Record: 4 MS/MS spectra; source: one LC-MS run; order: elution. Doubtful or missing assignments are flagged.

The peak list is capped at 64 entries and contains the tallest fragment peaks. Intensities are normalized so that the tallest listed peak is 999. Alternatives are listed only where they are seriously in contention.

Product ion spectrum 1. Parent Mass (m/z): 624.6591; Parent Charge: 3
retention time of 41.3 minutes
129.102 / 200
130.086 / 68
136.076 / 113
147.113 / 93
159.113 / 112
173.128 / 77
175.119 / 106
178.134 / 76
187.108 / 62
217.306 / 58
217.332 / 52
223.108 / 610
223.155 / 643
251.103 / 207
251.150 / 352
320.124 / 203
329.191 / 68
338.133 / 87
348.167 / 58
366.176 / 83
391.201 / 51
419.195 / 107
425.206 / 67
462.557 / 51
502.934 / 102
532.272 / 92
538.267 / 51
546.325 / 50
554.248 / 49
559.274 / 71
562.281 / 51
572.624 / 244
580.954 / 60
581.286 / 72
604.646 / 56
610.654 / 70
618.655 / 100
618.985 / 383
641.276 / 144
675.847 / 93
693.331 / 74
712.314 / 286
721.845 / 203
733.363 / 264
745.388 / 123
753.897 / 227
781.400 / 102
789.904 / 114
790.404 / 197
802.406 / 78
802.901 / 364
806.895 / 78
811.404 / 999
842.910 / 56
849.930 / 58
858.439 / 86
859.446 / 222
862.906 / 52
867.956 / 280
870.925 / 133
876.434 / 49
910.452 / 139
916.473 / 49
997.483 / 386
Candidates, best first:
  HIDFSLRSPYGGGRPGR 90%
Labelled peaks: y15++ 811.404, a2 223.155, prec-NH3+++ 618.985, y15-NH3++ 802.901, b2 251.150, y16++ 867.956, y14++ 753.897, y16-NH3++ 859.446, y14-NH3++ 745.388, immonium Y 136.076, y1 175.119, y14+++ 502.934, prec-H2O+++ 618.655, b3 366.176, y3 329.191, b3-H2O 348.167, y9 916.473
Likely also present: SYSVVASEYDK (2+), giving y1 147.113, b2 251.103, b3 338.133, y5 641.276, y6 712.314, y8 910.452, y9 997.483

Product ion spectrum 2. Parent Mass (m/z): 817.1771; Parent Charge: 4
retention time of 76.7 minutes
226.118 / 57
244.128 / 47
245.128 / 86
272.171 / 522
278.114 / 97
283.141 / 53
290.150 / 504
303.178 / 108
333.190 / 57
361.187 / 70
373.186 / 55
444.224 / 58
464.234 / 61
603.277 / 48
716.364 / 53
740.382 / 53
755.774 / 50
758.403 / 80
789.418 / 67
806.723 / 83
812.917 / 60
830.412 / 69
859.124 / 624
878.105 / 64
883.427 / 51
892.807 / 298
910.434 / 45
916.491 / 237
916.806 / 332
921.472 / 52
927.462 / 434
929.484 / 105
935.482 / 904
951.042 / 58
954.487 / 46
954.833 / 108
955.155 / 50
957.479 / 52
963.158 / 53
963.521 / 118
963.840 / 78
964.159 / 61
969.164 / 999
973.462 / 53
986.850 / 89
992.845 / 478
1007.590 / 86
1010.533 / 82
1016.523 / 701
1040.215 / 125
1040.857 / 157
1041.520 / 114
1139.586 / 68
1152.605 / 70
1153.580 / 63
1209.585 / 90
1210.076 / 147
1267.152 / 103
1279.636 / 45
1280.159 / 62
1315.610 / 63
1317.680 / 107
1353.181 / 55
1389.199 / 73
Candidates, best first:
  FAAATGATPIAGRFTPGTFTNQIQAAFREPR 90%
Labelled peaks: y27+++ 969.164, y26+++ 935.482, y29+++ 1016.523, y23+++ 859.124, y2 272.171, b3 290.150, y28+++ 992.845, y24+++ 892.807, y25+++ 916.491, y30+++ 1040.215, y6-NH3 758.403, b4 361.187, y13++ 789.418, prec-NH3++++ 812.917, b5-H2O 444.224, a4 333.190, int AAT-H2O 226.118, y8-NH3 957.479, int AAT 244.128, b11-H2O 954.487

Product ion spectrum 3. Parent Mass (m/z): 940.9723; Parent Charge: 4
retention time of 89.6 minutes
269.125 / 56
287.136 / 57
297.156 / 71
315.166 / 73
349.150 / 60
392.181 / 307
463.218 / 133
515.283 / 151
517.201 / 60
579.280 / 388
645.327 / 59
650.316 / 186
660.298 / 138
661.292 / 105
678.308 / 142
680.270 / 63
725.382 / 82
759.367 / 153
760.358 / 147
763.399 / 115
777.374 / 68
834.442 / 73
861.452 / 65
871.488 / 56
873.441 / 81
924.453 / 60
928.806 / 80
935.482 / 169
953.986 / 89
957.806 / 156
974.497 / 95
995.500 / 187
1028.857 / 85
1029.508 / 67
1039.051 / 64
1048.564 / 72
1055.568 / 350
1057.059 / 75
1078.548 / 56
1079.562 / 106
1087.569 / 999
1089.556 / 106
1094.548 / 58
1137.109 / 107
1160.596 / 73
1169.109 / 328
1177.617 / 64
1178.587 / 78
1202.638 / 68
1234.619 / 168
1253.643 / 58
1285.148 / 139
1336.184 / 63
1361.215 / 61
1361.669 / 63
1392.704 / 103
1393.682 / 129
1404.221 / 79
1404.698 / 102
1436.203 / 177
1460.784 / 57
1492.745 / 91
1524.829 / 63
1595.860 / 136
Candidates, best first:
  DLYANTVLSGGTTMYPGIADRMQKEITALAPSTM[+15.9949]K 50%
  DLYANTVLSGGTTMYPGLADRMQKEITALAPSTM[+15.9949]K 50%
Leucine and isoleucine cannot be told apart here.
Labelled peaks, taking the likeliest candidate: y20++ 1087.569, y5 579.280, y20-CH4SO++ 1055.568, y21++ 1169.109, b3 392.181, y28+++ 995.500, y6 650.316, y27++ 1436.203, y9 935.482, y22++ 1234.619, y27+++ 957.806, b7-H2O 759.367, y5-CH4SO 515.283, b7-NH3 760.358, b6 678.308, y23++ 1285.148, b6-H2O 660.298, b4 463.218, y7 763.399, y26++ 1392.704, b26-H2O++ 1404.698, y28++ 1492.745, y17++ 953.986, y20+++ 725.382, b8-NH3 873.441, y26+++ 928.806, int NTV 315.166, y8 834.442, y11-NH3 1160.596, y10 1048.564, int NTV-H2O 297.156, b7 777.374, y11 1177.617, y19++ 1039.051, int YAN 349.150, int ANT 287.136, y20-H2O++ 1078.548, y9-CH4SO 871.488, int ANT-H2O 269.125

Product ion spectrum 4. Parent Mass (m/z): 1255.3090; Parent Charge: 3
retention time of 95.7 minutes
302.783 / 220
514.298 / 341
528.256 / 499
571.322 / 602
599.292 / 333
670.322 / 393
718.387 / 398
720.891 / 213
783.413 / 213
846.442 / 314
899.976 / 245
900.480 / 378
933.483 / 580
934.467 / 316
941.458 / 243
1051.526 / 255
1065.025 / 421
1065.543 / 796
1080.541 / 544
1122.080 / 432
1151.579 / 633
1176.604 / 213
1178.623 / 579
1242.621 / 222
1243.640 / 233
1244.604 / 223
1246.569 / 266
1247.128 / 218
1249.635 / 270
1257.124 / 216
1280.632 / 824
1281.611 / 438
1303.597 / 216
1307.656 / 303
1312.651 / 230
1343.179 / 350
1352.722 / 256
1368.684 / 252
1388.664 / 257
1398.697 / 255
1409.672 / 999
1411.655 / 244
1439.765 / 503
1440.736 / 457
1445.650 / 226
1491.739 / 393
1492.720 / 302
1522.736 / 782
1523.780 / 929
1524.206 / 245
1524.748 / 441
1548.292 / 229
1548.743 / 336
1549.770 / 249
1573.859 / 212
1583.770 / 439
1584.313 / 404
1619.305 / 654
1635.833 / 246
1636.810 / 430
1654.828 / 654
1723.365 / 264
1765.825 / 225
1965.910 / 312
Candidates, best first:
  FATHAAALSVRNLSPYVSNELLEEAFSQFGPIER 99%
Labelled peaks: y12 1409.672, b28++ 1523.780, y11 1280.632, y13 1522.736, y10 1151.579, y5 571.322, y8 933.483, y9 1080.541, b14 1439.765, b5 528.256, b20++ 1065.025, y6 718.387, b7 670.322, b17++ 13C 900.480, y4 514.298, b6 599.292, y7 846.442, prec-NH3+++ 1249.635, b13 1352.722, y14 1635.833, b17++ 899.976, b8 783.413

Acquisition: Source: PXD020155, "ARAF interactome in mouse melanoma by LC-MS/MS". The sample is from Mus musculus. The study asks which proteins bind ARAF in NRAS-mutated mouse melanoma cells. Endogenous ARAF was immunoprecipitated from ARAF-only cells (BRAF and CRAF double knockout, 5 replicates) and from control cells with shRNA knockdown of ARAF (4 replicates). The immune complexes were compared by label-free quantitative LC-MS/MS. Protease: trypsin. The instrument in this experiment was Q Exactive HF-X; ions were fragmented by HCD.